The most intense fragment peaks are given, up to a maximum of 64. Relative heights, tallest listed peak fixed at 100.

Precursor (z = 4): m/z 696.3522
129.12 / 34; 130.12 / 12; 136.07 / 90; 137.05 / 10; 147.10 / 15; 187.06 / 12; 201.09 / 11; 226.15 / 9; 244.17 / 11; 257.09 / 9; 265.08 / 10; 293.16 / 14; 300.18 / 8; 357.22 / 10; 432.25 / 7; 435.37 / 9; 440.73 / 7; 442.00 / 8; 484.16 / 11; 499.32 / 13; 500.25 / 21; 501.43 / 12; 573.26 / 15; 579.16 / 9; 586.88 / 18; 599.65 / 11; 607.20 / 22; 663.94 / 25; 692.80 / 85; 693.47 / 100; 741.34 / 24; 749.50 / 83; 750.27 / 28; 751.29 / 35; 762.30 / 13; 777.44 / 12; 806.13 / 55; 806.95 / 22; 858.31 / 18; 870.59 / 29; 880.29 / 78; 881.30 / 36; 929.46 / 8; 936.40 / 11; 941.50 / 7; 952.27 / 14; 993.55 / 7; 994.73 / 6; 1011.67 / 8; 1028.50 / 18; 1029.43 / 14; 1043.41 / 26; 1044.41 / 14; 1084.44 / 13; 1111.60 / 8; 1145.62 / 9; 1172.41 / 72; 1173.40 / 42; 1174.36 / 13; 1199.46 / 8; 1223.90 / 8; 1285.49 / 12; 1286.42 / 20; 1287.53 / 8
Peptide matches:
1. RTGYESGEYEILGEGLGIKETPQQK	very strong, 99%
Modified residues: none; Mass error: -0.9 ppm; Explained intensity: 60%; Cleavages seen: 11 of 24; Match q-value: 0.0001; Observed mass: 2781.380 Da; Order not fixed by the main ion series: R1-E5, S6-G7, G13-L16, G17-I18, K19-T21, P22-Q24
Matched peaks:
129.12 / 34 a1 or y1-H2O; 130.12 / 12 ?; 136.07 / 90 immonium Y; 137.05 / 10 ?; 147.10 / 15 y1; 187.06 / 12 ?; 201.09 / 11 ?; 226.15 / 9 ?; 244.17 / 11 ?; 257.09 / 9 y2-H2O; 265.08 / 10 ?; 293.16 / 14 ?; 300.18 / 8 ?; 357.22 / 10 ?; 432.25 / 7 ?; 435.37 / 9 ?; 440.73 / 7 b8++; 442.00 / 8 ?; 484.16 / 11 ?; 499.32 / 13 ?; 500.25 / 21 y4; 501.43 / 12 ?; 573.26 / 15 ?; 579.16 / 9 ?; 586.88 / 18 b10++; 599.65 / 11 ?; 607.20 / 22 b5; 663.94 / 25 ?; 692.80 / 85 y13++; 693.47 / 100 ?; 741.34 / 24 ?; 749.50 / 83 y14++; 750.27 / 28 ?; 751.29 / 35 b7; 762.30 / 13 ?; 777.44 / 12 ?; 806.13 / 55 y15++; 806.95 / 22 ?; 858.31 / 18 y7; 870.59 / 29 y16++; 880.29 / 78 b8; 881.30 / 36 b8 isotope; 929.46 / 8 ?; 936.40 / 11 ?; 941.50 / 7 ?; 952.27 / 14 y17++; 993.55 / 7 ?; 994.73 / 6 ?; 1011.67 / 8 ?; 1028.50 / 18 y9; 1029.43 / 14 y9 isotope; 1043.41 / 26 b9; 1044.41 / 14 b9 isotope; 1084.44 / 13 ?; 1111.60 / 8 ?; 1145.62 / 9 ?; 1172.41 / 72 b10; 1173.40 / 42 b10 isotope; 1174.36 / 13 ?; 1199.46 / 8 ?; 1223.90 / 8 ?; 1285.49 / 12 b11; 1286.42 / 20 ?; 1287.53 / 8 ?

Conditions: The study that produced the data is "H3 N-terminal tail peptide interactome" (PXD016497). In terms of species, the sample is from Xenopus laevis. The sample: material: egg extract; extract: biotinylated H3.3 N-terminal tail peptide pull-down, streptavidin beads. The peptides come from proteins digested with trypsin. Instrument = Orbitrap Fusion; fragmentation = HCD. Fragments were measured at unit resolution, so match them within 0.5 m/z.